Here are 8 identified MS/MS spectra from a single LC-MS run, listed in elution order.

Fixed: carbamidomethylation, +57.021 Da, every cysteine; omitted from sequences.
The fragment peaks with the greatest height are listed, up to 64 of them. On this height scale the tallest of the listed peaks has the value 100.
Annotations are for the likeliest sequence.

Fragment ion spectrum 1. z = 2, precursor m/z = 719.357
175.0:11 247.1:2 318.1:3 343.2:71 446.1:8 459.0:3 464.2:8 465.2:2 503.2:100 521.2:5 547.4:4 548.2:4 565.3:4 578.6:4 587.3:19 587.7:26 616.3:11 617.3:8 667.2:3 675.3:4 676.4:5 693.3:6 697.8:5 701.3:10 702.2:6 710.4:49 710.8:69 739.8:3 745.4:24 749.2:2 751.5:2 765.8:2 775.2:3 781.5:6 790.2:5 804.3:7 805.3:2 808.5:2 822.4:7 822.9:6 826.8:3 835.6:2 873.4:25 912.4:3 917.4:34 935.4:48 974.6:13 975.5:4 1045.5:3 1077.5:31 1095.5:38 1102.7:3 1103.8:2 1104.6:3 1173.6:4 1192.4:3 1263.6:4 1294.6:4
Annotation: y1 +R = 175.0 | y3 +PA = 343.2 | y4 +C = 503.2 | y5 +I = 616.3 | y6 +E = 745.4 | y7 +Q = 873.4 | y8 +T = 974.6 | y9 +A = 1045.5 | y10 +G = 1102.7 | y11 +A = 1173.6 | y11++ = 587.7 | b5 = 464.2 | b6 +T = 565.3 | b7 +Q = 693.3 | b8 +E = 822.4 | b9 +I = 935.4 | b10 +C = 1095.5 | b11 +P = 1192.4 | b12 +A = 1263.6 | b2-H2O = 247.1 | b3-H2O = 318.1 | b5-H2O = 446.1 | b6-H2O = 547.4 | b7-H2O = 675.3 | b7-NH3 = 676.4 | b8-H2O = 804.3 | b9-H2O = 917.4 | b10-H2O = 1077.5 | precursor-H2O++ = 710.4 | b5 isotope = 465.2 | y8 isotope = 975.5 | y10 isotope = 1103.8
Peptide call: YTAGATQEICPAR
Chance of being right: 99%
Elemental formula: C60H96N18O21S
Matched intensity: 76%
Order not shown by the fragments: Y1-T2

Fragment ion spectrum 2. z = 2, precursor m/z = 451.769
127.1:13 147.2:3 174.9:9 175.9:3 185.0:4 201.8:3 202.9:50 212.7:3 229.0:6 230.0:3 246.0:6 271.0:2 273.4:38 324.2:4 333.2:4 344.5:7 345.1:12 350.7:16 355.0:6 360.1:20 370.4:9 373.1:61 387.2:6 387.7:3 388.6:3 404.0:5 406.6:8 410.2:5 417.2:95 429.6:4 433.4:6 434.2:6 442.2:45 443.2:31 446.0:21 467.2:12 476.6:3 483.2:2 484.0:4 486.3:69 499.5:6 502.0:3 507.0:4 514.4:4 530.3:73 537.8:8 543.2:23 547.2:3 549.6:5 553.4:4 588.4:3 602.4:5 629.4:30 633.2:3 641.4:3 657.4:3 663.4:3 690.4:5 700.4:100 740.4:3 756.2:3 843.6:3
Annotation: y1 +K = 147.2 | y3 +NV = 360.1 | y4 +G = 417.2 | y5 +I = 530.3 | y6 +V = 629.4 | y7 +A = 700.4 | y7++ = 350.7 | b2 +AM = 202.9 | b4 +AV = 373.1 | b5 +I = 486.3 | b6 +G = 543.2 | b7 +N = 657.4 | b2-H2O = 185.0 | a2 = 174.9 | a4 = 345.1
Peptide call: AMAVIGNVK
Chance of being right: 99%
Elemental formula: C39H71N11O11S
Matched intensity: 63%
Order not shown by the fragments: A1-M2

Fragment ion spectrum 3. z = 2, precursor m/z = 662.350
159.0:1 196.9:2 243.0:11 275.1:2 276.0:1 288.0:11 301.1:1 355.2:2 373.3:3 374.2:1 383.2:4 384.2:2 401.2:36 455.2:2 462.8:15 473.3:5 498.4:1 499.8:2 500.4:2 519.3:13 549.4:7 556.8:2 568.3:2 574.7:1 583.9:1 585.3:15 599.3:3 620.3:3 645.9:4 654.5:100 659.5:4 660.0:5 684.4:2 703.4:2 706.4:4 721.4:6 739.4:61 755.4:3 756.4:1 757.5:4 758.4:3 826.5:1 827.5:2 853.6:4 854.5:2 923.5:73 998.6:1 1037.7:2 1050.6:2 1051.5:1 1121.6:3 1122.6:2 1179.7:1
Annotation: y8 = 739.4 | y10 +PS = 923.5 | b3 +TGE = 288.0 | b4 +L = 401.2 | b4-H2O = 383.2 | a4 = 373.3 | b6 or y6 = 585.3
Peptide call: TGELPSPGPNVAGK
Chance of being right: 99%
Elemental formula: C57H94N16O20
Matched intensity: 46%
Order not shown by the fragments: T1-E3, P5-S6, P7-K14

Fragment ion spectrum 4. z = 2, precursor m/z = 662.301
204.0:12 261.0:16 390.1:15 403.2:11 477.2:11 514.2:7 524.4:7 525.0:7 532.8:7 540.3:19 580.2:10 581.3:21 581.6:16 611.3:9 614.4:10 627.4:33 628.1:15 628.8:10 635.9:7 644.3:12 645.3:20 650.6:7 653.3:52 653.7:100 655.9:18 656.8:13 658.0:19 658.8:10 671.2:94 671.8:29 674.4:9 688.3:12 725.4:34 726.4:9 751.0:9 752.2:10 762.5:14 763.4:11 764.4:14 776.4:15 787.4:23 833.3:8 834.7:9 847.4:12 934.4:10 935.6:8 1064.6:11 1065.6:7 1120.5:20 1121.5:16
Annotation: y2 +GK = 204.0 | y5 +SAD = 477.2 | y8 +AVW = 833.3 | b2 +YP = 261.0 | b7 = 847.4 | b10 +SAD = 1120.5 | y6-H2O = 645.3 | y4 or b3 = 390.1 | y9 or b8 = 934.4 | precursor-H2O++ = 653.7 | b10 isotope = 1121.5
Peptide call: YPETAVWSADGK
Chance of being right: 99%
Elemental formula: C60H86N14O20
Matched intensity: 27%
Order not shown by the fragments: Y1-P2, E3-T4, A5-W7, S8-D10, G11-K12

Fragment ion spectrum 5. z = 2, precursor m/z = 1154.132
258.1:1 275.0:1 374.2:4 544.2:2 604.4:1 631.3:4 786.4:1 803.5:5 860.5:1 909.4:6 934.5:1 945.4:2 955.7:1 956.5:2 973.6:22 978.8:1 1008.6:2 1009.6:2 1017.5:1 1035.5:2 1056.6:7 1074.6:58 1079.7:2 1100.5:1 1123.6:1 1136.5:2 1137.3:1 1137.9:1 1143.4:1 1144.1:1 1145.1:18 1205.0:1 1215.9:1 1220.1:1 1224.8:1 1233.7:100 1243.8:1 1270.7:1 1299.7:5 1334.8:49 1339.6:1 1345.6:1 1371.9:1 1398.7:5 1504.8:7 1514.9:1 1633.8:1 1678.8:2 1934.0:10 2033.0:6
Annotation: y3 +VQK = 374.2 | y6 +SAV = 631.3 | y8 +DY = 909.4 | y9 +V = 1008.6 | y10 +A = 1079.7 | y12 +PG = 1233.7 | y13 +T = 1334.8 | y15 +GI = 1504.8 | b7 = 803.5 | b9 +GI = 973.6 | b10 +T = 1074.6 | b13 +PGA = 1299.7 | b14 +V = 1398.7 | b19 = 1934.0 | b20 +V = 2033.0 | b7-NH3 = 786.4 | b9-NH3 = 956.5 | b10-H2O = 1056.6 | precursor-H2O++ = 1145.1 | y9 isotope = 1009.6
Peptide call: AQVVLYEGITPGAVDYSAVVQK
Chance of being right: 99%
Elemental formula: C105H167N25O33
Matched intensity: 89%
Order not shown by the fragments: A1-E7, G8-I9, P11-G12, D15-Y16, S17-V19, Q21-K22

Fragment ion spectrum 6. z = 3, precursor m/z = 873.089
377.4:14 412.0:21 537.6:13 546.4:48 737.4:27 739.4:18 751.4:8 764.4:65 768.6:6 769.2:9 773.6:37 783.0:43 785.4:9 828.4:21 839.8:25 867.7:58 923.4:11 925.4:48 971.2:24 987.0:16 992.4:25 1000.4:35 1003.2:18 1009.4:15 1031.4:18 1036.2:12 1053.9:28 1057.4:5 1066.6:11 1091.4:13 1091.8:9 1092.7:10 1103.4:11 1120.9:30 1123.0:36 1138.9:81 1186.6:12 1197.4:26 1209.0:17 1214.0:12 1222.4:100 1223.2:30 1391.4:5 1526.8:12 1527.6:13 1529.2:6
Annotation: y3 +MAR = 377.4 | y9 = 1091.4 | y9++ = 546.4 | y13++ = 739.4 | y14++ +S = 783.0 | y15++ +L = 839.8 | y17++ +DG = 925.4 | y20++ +DQI = 1103.4 | y21++ +A = 1138.9 | b4 = 412.0 | b7 +DQI = 768.6 | b15 = 1526.8 | b19++ = 992.4 | b20++ +E = 1057.4 | b21++ +Q = 1120.9 | b23++ +MA = 1222.4 | b7-NH3 = 751.4 | b9-NH3 = 923.4
Peptide call: NLIADQIDGLSASDLPDNMEQMAR
Chance of being right: 90%
Elemental formula: C107H177N31O41S2
Matched intensity: 47%
Order not shown by the fragments: N1-I3, D5-I7, D8-G9, A12-L15, P16-M19, M22-A23

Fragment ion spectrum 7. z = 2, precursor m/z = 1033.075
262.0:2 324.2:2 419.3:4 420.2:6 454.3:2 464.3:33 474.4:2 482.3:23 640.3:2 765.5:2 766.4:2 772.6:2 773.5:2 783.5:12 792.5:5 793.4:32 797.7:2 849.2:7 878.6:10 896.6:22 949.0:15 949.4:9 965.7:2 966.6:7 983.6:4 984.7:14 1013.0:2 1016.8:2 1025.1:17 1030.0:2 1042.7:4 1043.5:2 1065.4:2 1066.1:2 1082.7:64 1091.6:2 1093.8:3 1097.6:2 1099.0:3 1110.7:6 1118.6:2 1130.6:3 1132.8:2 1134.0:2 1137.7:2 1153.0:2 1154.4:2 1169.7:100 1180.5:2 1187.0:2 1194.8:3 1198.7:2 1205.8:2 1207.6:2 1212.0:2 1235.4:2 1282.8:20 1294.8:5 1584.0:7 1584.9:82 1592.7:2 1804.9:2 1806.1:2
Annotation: y4 = 474.4 | y7 +AQV = 772.6 | y10 +PNV = 1082.7 | y11 +S = 1169.7 | y12 +L = 1282.8 | y15 +PGF = 1584.0 | y15++ = 792.5 | y16++ +L = 849.2 | b5 = 482.3 | b8 +PGF = 783.5 | b9 +L = 896.6 | b10 +S = 983.6 | b12 +PN = 1194.8 | b5-H2O = 464.3 | b8-H2O = 765.5 | b9-H2O = 878.6 | b10-H2O = 965.7 | b10-NH3 = 966.6 | a5 = 454.3
Peptide call: LGPTLPGFLSPNVAQVLVDK
Chance of being right: 90%
Elemental formula: C96H157N23O27
Matched intensity: 56%
Order not shown by the fragments: L1-T4, P6-F8, P11-N12, A14-V16, L17-K20

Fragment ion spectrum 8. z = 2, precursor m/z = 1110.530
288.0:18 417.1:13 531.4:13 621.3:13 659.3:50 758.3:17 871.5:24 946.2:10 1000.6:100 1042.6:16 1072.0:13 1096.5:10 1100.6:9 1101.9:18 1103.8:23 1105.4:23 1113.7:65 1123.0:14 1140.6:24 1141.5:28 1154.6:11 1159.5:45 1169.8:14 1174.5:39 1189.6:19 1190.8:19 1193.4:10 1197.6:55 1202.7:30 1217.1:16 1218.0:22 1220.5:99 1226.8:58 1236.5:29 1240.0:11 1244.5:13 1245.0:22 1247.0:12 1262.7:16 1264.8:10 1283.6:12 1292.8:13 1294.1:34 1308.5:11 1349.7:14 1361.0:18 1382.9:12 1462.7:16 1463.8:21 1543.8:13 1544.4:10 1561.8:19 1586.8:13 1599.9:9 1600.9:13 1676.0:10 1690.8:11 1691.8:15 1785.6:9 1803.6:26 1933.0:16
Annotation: y2 +LR = 288.0 | y3 +E = 417.1 | y5 +EL = 659.3 | y6 +V = 758.3 | y7 +L = 871.5 | y8 +E = 1000.6 | y9 +I = 1113.7 | y10 +L = 1226.8 | y13 +DEE = 1599.9 | b5 = 621.3 | b10 = 1220.5 | b11 +E = 1349.7 | b12 +L = 1462.7 | b13 +V = 1561.8 | b14 +E = 1690.8 | b15 +L = 1803.6 | b16 +E = 1933.0 | b13-H2O = 1543.8
Peptide call: CDMVDDEELIELVELELR
Chance of being right: 99%
Elemental formula: C93H154N22O36S2
Matched intensity: 43%
Order not shown by the fragments: C1-D5, D6-E8, L17-R18

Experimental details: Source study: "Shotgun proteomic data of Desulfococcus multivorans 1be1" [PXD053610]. Sample from Desulfococcus multivorans DSM 2059. Proteogenomic study of how Desulfobacteraceae sulfate-reducing bacteria achieve nutritional versatility. Desulfococcus multivorans 1be1 was grown on many single substrates (17 conditions), and whole-cell soluble proteomes from three biological replicates per substrate were profiled by shotgun LC-MS/MS to find substrate-specific and constitutive proteins. Recorded for this sample: strain: 1be1 (DSM 2059); material: cells; extract: whole-cell lysate, tryptic digest (soluble proteins, shotgun). Digestion was done with trypsin. Acquisition was done on Bruker Daltonics amaZon series. MS2 resolution: low (0.5 m/z tolerance).